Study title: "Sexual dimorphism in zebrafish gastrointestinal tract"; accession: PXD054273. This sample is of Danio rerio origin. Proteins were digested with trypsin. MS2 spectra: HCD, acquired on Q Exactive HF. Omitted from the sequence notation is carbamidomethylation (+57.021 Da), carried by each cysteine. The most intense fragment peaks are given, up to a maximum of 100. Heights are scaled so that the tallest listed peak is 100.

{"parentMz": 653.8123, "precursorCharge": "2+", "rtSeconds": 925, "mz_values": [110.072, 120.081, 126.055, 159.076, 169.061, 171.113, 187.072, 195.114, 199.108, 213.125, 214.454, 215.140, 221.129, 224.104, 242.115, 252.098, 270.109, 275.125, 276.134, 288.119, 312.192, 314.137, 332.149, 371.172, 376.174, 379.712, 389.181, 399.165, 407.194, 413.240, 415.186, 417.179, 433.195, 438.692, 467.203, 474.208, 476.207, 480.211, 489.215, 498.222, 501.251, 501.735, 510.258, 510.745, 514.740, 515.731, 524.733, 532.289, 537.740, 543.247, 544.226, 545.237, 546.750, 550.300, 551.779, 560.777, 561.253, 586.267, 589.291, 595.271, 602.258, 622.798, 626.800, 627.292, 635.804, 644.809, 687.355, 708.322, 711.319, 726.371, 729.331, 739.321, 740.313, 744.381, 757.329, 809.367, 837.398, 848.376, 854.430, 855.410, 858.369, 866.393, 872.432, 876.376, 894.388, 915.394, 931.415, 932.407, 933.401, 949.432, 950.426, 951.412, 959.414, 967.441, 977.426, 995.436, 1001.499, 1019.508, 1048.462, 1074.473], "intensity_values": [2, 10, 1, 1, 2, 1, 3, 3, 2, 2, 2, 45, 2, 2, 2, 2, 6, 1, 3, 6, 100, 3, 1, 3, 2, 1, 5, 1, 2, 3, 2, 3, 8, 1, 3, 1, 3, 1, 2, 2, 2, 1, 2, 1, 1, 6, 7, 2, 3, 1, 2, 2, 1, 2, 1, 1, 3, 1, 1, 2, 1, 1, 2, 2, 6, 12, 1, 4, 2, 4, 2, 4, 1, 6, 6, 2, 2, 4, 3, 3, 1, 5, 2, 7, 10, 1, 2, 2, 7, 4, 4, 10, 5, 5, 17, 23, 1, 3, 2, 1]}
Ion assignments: 215.140 is y2+ +PV | 312.192 is y3+ +P | 413.240 is y4+ +T | 550.300 is y5+ +H | 687.355 is y6+ +H | 744.381 is y7+ +G | 872.432 is y8+ +Q | 1019.508 is y9+ +F | 510.258 is y9++ | 560.777 is y10++ +T | 589.291 is y11++ +G | 187.072 is b2+ +EG | 288.119 is b3+ +T | 757.329 is b7+ | 894.388 is b8+ +H | 995.436 is b9+ +T | 498.222 is b9++ | 546.750 is b10++ +P | 595.271 is b11++ +P | 532.289 is y5-H2O+ | 726.371 is y7-H2O+ | 854.430 is y8-H2O+ | 855.410 is y8-NH3+ | 1001.499 is y9-H2O+ | 501.251 is y9-H2O++ | 551.779 is y10-H2O++ | 169.061 is b2-H2O+ | 270.109 is b3-H2O+ | 417.179 is b4-H2O+ | 545.237 is b5-H2O+ | 602.258 is b6-H2O+ | 739.321 is b7-H2O+ | 876.376 is b8-H2O+ | 438.692 is b8-H2O++ | 977.426 is b9-H2O+ | 489.215 is b9-H2O++ | 1074.473 is b10-H2O+ | 537.740 is b10-H2O++ | 586.267 is b11-H2O++ | 159.076 is a2+ | 729.331 is a7+ | 866.393 is a8+ | 967.441 is a9+ | 644.809 is prec-H2O++ | 171.113 is internal-TP-CO | 195.114 is internal-PP | 199.108 is internal-TP | 275.125 is internal-HH | 276.134 is internal-FQ | 332.149 is internal-GHH | 376.174 is internal-HHT | 433.195 is internal-GHHT | 110.072 is H immonium | 120.081 is F immonium
Ranking:
1. EGTFQGHHTPPV - 0.99
Mods: none | Elemental formula: C58H83N17O18 | Monoisotopic mass: 1305.6102 Da | Explained intensity: 73% | Backbone bonds with an ion: 11 of 11 | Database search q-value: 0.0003 | Protein: Cytochrome c oxidase subunit 3 (mt-co3, Q9MIY4) | Neutral mass: 1305.610 Da | Residues whose order the peaks leave open: none